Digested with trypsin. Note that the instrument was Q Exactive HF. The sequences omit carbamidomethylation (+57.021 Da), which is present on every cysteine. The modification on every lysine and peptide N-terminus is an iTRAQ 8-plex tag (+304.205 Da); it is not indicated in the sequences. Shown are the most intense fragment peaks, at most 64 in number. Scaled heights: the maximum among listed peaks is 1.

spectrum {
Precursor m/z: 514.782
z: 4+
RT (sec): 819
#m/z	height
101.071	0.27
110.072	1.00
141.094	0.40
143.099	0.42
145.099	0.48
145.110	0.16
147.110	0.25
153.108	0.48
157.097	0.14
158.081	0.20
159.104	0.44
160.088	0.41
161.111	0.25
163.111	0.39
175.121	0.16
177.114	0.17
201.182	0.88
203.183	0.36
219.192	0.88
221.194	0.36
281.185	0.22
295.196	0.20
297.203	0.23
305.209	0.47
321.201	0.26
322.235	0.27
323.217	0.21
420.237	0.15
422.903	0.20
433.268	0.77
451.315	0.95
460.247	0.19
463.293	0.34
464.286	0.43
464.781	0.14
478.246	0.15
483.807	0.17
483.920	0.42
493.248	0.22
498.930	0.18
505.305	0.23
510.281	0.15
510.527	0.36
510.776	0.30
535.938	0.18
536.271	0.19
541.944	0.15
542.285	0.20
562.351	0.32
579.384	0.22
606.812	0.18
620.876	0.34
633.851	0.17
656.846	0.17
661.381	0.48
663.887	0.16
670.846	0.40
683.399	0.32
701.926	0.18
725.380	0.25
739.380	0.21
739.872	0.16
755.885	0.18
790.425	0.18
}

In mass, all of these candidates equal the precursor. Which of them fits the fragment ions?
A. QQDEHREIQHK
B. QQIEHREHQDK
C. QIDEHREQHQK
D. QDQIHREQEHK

QIDEHREQHQK, option C. Matched b and y ions per candidate: 4 for A, 3 for B, 13 for C and 3 for D.

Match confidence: 0.99
Assignments:
- 110.072: immonium H
- 451.315: y1
- 433.268: b1
- 661.381: b3
- 670.846: b8²⁺
- 510.527: prec-NH3⁴⁺
- 562.351: y2-NH3
- 510.776: prec-NH3⁴⁺ iso1
- 101.071: immonium Q
- 493.248: b9³⁺
- 579.384: y2
- 739.380: b9²⁺
- 422.903: y7³⁺
- 536.271: b10³⁺ iso1
- 790.425: b4
- 606.812: b7²⁺
- 755.885: y9²⁺
- 535.938: b10³⁺
- 633.851: y7²⁺
- 510.281: prec-H2O⁴⁺